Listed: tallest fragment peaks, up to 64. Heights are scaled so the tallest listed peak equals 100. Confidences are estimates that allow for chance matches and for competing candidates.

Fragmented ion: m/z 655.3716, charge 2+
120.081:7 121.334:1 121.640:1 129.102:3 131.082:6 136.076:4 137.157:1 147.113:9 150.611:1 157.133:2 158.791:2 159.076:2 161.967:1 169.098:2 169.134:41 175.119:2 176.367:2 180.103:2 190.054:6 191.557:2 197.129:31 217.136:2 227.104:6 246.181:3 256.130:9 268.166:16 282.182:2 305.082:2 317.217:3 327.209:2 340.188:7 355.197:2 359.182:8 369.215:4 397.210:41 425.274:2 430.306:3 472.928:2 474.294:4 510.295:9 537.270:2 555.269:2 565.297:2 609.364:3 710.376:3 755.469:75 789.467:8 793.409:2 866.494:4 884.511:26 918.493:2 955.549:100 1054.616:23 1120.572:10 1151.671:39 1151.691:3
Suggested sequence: SAPVAEPAIDIVK (0.99)
PTMs: none | Calculated mass: 1308.7289 Da | Bond coverage: 8 of 12 | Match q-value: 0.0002 | From protein: Neurofilament heavy polypeptide-like (LOC113499990, A0A7E5W7G3) | Position in protein: 145-157 | Species: Trichoplusia ni | Precursor neutral mass: 1308.729 Da | Residues whose order the peaks leave open: S1-A2, P7-I9, D10-I11
Fragment annotation: 129.102 is y1-H2O; 131.082 is a2; 147.113 is y1; 159.076 is b2; 169.098 is AP internal; 169.134 is PV-CO internal; 197.129 is PV internal; 227.104 is EP internal; 246.181 is y2; 256.130 is b3; 268.166 is APV internal; 282.182 is PAI internal; 355.197 is b4; 397.210 is PVAE internal; 474.294 is y4; 510.295 is PAIDI internal; 537.270 is b6-H2O; 565.297 is PVAEPA internal; 609.364 is PAIDIV internal; 755.469 is y7; 866.494 is y8-H2O; 884.511 is y8; 955.549 is y9; 1054.616 is y10; 1151.671 is y11

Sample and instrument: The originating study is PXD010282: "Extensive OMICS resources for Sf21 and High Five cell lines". The study's record names Spodoptera frugiperda and Trichoplusia ni. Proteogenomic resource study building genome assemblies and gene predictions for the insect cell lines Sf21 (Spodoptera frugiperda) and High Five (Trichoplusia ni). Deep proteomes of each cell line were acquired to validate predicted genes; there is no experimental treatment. Sample conditions: strain: High Five; material: cells; extract: tryptic peptides, high pH reversed-phase prefractionated; method: MaxQuant Andromeda peak list, HCD FTMS. Protease: trypsin. Note that fragments of known charge are reported as if singly charged.